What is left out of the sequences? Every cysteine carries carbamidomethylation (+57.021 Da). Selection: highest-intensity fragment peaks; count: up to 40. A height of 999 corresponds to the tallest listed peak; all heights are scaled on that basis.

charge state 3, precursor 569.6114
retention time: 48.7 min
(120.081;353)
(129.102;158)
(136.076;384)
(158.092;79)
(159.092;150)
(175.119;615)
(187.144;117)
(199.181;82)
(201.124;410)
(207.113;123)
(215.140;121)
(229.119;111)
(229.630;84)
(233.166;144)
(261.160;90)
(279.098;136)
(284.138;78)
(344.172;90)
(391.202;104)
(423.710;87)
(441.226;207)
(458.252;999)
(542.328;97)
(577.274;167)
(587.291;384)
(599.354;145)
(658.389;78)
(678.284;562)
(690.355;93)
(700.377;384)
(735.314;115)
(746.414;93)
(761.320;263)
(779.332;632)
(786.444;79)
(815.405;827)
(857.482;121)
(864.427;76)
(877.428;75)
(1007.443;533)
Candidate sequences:
* SFRDGDTIDVE[+14.0157]PWR | 50%
Annotated peaks: y1+ at 175.119; y3+ at 458.252; y3++ at 229.630; y5+ at 700.377; y6+ at 815.405; b6+ at 678.284; b7+ at 779.332; b9+ at 1007.443; y1-NH3+ at 158.092; y2-NH3+ at 344.172; y3-NH3+ at 441.226; b7-H2O+ at 761.320; a2+ at 207.113; internal TI-CO at 187.144; internal ID-CO at 201.124; internal TI at 215.140; internal ID at 229.119; internal PW at 284.138; immonium F at 120.081; immonium W at 159.092

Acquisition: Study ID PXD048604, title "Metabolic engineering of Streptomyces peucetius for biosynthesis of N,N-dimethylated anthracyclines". The sample under study is from Streptomyces peucetius subsp. caesius. The protease used was trypsin. Spectra were acquired by HCD fragmentation; the instrument was Q Exactive HF.